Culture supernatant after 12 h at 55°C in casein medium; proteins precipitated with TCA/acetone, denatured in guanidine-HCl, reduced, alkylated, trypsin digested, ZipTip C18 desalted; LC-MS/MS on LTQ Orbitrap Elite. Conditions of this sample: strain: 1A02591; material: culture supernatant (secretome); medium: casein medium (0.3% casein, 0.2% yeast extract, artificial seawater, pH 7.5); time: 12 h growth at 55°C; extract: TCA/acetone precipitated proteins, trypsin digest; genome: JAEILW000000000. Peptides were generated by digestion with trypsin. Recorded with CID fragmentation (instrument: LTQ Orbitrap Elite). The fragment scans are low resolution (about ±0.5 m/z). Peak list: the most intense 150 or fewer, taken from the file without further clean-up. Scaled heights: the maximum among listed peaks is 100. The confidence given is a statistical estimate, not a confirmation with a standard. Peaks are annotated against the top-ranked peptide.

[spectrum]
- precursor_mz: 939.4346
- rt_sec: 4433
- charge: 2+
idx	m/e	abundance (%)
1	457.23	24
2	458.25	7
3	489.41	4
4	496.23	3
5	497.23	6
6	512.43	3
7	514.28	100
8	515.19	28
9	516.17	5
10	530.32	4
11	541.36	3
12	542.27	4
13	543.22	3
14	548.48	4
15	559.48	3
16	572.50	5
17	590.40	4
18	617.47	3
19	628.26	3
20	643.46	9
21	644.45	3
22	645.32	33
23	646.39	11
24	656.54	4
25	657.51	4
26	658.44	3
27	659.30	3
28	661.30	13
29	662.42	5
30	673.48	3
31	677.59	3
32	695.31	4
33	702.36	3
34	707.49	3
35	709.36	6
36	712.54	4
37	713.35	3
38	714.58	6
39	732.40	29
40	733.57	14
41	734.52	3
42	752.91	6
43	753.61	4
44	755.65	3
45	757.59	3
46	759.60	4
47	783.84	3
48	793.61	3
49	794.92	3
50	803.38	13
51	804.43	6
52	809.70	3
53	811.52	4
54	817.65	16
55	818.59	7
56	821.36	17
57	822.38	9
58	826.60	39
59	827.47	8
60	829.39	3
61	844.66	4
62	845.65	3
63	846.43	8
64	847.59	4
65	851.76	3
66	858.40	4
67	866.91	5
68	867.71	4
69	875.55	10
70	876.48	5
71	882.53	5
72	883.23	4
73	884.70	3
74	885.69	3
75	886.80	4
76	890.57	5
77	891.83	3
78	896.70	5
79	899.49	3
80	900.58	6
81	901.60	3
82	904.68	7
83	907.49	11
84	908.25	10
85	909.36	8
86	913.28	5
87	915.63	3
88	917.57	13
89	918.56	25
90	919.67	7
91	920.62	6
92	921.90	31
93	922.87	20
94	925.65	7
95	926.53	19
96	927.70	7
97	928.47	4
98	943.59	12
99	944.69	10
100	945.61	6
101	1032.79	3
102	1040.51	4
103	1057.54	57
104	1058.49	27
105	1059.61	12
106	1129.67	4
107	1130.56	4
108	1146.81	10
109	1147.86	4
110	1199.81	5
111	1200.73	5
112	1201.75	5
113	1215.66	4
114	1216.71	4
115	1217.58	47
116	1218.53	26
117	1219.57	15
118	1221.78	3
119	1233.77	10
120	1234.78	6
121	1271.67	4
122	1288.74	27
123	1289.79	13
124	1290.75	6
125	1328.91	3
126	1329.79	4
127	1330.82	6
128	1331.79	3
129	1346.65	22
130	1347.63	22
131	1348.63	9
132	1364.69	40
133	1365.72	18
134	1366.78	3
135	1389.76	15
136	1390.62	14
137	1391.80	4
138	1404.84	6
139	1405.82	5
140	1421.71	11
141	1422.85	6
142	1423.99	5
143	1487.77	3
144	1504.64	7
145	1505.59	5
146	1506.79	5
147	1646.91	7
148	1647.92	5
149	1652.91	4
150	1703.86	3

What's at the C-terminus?
Arginine, symbol R.

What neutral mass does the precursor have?
Applying (m/z − 1.00728) × 2 yields 1876.855 Da.

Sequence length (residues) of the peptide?
17 residues.

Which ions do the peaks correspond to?
457.23 y4, 458.25 y4 isotope, 489.41 b4, 514.28 y5, 515.19 y5 isotope, 590.40 b5, 643.46 b6-H2O, 644.45 b6-H2O isotope, 645.32 y6, 646.39 y6 isotope, 661.30 b6, 662.42 b6 isotope, 732.40 y7, 733.57 y7 isotope, 803.38 b7-H2O, 804.43 b7-H2O isotope, 821.36 b7, 822.38 b7 isotope, 826.60 y15²⁺, 829.39 y8-NH3, 846.43 y8, 847.59 y8 isotope, 907.49 a8, 917.57 b8-H2O, 926.53 y9-NH3, 927.70 y9-NH3 isotope, 943.59 y9, 1040.51 y10-NH3, 1057.54 y10, 1058.49 y10 isotope, 1215.66 b11-H2O, 1217.58 y11, 1218.53 y11 isotope, 1288.74 y12, 1289.79 y12 isotope, 1346.65 b12-H2O, 1364.69 b12, 1365.72 b12 isotope, 1389.76 y13, 1390.62 y13 isotope, 1421.71 b13, 1422.85 b13 isotope, 1504.64 y14, 1505.59 y14 isotope, 1703.86 b16

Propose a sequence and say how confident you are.
ILFDTAC(cam)NPNSMGPQGR (prob. 0.99)

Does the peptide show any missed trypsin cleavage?
No missed sites.

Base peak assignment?
m/z 514.28 represents y5, namely the last 5 residues (GPQGR), charge 1+.

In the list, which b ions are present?
b4, b5, b6, b7, b12, b13 and b16.

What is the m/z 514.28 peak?
The ion y5 accounts for m/z 514.28: the last 5 residues (GPQGR), charge 1+.